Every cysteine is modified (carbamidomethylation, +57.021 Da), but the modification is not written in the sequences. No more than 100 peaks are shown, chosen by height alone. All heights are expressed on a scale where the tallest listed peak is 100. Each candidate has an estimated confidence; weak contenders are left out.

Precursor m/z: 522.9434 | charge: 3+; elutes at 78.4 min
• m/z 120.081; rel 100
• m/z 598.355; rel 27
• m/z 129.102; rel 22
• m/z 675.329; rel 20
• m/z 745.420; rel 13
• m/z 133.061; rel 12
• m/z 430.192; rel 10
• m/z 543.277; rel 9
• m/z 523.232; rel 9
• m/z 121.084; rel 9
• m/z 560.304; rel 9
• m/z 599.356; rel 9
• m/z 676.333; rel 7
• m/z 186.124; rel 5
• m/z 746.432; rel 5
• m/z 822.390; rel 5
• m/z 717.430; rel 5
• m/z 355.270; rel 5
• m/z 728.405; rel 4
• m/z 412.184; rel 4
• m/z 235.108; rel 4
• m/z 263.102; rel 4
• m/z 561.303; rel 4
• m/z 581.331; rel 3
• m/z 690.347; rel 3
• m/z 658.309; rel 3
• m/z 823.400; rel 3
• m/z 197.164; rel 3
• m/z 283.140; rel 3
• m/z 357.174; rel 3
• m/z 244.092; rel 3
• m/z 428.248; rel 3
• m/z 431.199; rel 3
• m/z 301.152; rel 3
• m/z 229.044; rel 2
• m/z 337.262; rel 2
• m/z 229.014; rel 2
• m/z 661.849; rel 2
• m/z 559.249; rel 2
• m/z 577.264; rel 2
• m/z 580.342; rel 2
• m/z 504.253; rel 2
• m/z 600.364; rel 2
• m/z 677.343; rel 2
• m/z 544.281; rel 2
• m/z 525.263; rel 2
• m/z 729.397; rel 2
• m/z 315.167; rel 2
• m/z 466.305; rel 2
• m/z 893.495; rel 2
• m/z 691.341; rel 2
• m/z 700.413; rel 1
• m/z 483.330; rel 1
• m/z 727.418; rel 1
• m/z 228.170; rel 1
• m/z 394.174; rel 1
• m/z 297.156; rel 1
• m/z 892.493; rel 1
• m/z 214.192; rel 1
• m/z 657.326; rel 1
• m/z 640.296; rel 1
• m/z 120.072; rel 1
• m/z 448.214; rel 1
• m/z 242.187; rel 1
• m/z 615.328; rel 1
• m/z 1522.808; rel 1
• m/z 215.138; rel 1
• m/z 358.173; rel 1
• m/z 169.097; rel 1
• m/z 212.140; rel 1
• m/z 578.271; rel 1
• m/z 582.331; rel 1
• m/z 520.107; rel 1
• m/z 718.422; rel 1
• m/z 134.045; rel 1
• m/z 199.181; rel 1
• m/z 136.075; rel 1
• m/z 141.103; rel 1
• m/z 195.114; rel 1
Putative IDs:
* KLLQDFFN[+0.9840]GKELN - very strong
Modified residues: deamidation on N8 | Cleavages seen: 8 of 12 | Precursor neutral mass: 1565.808 Da | Stretches of unproven order: K1-L2, G9-L12
Ion assignments:
ion	m/z
Imm-F	120.081
Imm-F M+1	121.084
y1	133.061
int(GK)	186.124
a2	214.192
int(DF-CO)	235.108
b2	242.187
int(QD)	244.092
int(DF)	263.102
int(GKE-H2O)	297.156
int(N[+0.9840]GK)	301.152
int(GKE)	315.167
b3-H2O	337.262
b3	355.270
y3-H2O	357.174
int(GKEL)	428.248
int(N[+0.9840]GKE)	430.192
int(N[+0.9840]GKE) M+1	431.199
b4-NH3	466.305
b4	483.330
b8 2+	504.253
y5-NH3	543.277
y5-NH3 M+1	544.281
y5	560.304
y5 M+1	561.303
b5-H2O	580.342
b5-NH3	581.331
b5-NH3 M+1	582.331
b5	598.355
b5 M+1	599.356
b5 M+2	600.364
y6-H2O	657.326
y6-NH3	658.309
y6	675.329
y6 M+1	676.333
y6 M+2	677.343
a6	717.430
b6-H2O	727.418
b6-NH3	728.405
b6	745.420
y7	822.390
y7 M+1	823.400
b7	892.493

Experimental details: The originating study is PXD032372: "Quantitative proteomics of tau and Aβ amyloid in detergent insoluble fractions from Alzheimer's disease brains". The sample was sourced from Homo sapiens. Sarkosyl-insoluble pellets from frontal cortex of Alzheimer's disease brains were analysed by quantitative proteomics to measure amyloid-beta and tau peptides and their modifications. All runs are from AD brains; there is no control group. Sample conditions: material: frontal cortex; clinical group: Alzheimer's disease. Digestion was done with Lys-N. How were the spectra acquired? On Orbitrap Eclipse, using HCD.